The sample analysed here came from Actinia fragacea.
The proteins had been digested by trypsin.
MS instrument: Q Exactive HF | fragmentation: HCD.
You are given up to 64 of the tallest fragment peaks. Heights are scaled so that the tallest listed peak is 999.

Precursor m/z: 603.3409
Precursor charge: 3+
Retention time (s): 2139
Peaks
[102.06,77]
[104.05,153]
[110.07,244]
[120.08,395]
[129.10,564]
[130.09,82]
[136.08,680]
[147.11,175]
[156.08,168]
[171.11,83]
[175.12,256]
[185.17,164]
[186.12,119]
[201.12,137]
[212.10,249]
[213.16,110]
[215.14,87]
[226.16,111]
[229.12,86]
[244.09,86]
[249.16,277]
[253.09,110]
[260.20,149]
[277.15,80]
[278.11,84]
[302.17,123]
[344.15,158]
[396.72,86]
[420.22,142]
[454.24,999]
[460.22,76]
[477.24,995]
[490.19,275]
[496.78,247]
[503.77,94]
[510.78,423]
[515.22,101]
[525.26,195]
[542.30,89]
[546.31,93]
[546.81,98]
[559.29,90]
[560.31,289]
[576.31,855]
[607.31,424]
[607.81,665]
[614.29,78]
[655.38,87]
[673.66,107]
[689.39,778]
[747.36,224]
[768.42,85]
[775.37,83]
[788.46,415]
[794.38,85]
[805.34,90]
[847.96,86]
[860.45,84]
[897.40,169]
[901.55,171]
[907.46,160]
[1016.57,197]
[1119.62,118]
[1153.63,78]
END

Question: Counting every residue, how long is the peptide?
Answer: 17 residues.

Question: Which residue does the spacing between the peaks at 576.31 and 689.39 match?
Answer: Observed 113.08, residue mass 113.08, matched to leucine or isoleucine (L/I).

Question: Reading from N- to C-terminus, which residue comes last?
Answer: Arginine, R.

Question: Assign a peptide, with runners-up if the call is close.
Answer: LGKNEIHDIVLVGGSTR, 0.99

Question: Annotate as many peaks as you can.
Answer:
mz,ion
102.06,imm(E)
110.07,imm(H)
171.11,b2
175.12,y1
185.17,int IV-CO
186.12,int GK
201.12,int DI-CO
213.16,int IV
229.12,int DI
244.09,int NE
253.09,int HD
396.72,b7^2
420.22,y4
454.24,b8^2
460.22,y5-NH3
477.24,y5
510.78,b9^2
542.30,b5
559.29,y6-NH3
560.31,b10^2
576.31,y6
655.38,b6
689.39,y7
788.46,y8
847.96,y16^2
901.55,y9
907.46,b8
1016.57,y10
1119.62,b10
1153.63,y11

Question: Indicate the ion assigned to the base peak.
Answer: m/z 454.24 corresponds to b8^2, i.e. the first 8 residues (LGKNEIHD), charge 2+.